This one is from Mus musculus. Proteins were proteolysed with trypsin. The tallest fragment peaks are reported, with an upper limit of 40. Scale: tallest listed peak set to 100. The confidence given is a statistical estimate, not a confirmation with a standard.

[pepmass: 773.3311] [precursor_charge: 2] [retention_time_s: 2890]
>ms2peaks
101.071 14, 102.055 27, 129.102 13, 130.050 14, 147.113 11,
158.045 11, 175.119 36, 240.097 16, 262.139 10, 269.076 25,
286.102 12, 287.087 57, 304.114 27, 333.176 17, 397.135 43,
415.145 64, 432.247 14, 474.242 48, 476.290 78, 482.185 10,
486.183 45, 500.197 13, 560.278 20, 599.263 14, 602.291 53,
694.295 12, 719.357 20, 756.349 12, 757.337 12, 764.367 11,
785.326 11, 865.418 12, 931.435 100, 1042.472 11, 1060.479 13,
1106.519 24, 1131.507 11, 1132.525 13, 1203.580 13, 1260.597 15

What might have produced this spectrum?
[Formyl]-EEQAEPDGTEVADK (fairly confident, 90%)

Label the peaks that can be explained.
931.435 = y9, 415.145 = b3, 287.087 = b2, 486.183 = b4, 397.135 = b3-H2O, 102.055 = Imm-E, 269.076 = b2-H2O, 719.357 = y7, 333.176 = y3, 130.050 = a1, 101.071 = Imm-Q, 599.263 = int PDGTEV, 432.247 = y4, 1060.479 = y10, 500.197 = int PDGTE, 129.102 = y1-H2O, 1131.507 = y11, 158.045 = b1, 147.113 = y1, 1042.472 = y10-H2O, 262.139 = y2

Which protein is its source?
Myosin-2 (Myh2, G3UW82), residues 373 to 386; number of other genes with the same peptide: 5.

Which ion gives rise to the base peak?
The ion y9 accounts for m/z 931.435: the last 9 residues (PDGTEVADK), charge 1+.